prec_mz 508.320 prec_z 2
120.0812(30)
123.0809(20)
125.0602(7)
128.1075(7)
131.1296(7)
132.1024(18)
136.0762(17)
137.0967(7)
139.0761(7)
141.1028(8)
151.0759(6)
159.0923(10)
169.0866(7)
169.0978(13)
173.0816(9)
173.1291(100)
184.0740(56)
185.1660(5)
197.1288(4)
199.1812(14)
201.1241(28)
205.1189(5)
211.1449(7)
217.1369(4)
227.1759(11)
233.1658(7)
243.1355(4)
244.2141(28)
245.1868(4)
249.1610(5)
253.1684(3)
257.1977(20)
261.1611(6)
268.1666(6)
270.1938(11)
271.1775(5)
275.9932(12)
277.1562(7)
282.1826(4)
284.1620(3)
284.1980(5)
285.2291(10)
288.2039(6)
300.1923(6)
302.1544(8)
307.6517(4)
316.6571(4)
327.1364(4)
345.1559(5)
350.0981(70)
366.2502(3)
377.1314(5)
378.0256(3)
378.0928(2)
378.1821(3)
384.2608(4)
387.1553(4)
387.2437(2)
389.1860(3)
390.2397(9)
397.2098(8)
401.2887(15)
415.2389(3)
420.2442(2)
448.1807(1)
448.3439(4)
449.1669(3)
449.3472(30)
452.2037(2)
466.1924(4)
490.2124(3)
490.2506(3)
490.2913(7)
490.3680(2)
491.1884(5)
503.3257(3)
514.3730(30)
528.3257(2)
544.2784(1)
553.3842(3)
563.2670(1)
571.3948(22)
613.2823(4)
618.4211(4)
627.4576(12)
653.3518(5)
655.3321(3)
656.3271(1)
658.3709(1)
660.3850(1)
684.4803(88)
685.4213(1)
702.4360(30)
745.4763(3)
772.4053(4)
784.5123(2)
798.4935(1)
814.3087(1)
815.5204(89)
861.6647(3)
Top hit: SLMGILLRI
Probability: 99%
PTMs: none | Intensity explained: 39% | Bonds covered: 7 of 8 | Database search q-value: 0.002 | From protein: Caspase recruitment domain-containing protein 8 (CARD8, Q9Y2G2) | Position in protein: 297-305
Peak assignments: y1 at 132.1024 | y2 at 288.2039 | y3 at 401.2887 | y4 at 514.3730 | y5 at 627.4576 | y6 at 684.4803 | y7 at 815.5204 | b2 at 201.1241 | b4 at 389.1860 | y2-H2O at 270.1938 | y2-NH3 at 271.1775 | y3-NH3 at 384.2608 | y7-NH3 at 798.4935 | a2 at 173.1291 | internal-GIL at 284.1980 | internal-LMG at 302.1544 | internal-LMGI at 415.2389

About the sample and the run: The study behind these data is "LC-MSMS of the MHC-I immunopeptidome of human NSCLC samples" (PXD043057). Sampled organism(s): Homo sapiens. Recorded for this sample: material: lung tumor tissue; clinical group: non-small cell lung carcinoma; extract: MHC class I immunoprecipitation (W6/32), eluted peptides. Take into account that no protease digestion was applied to these peptides. Instrument for these spectra: orbitrap.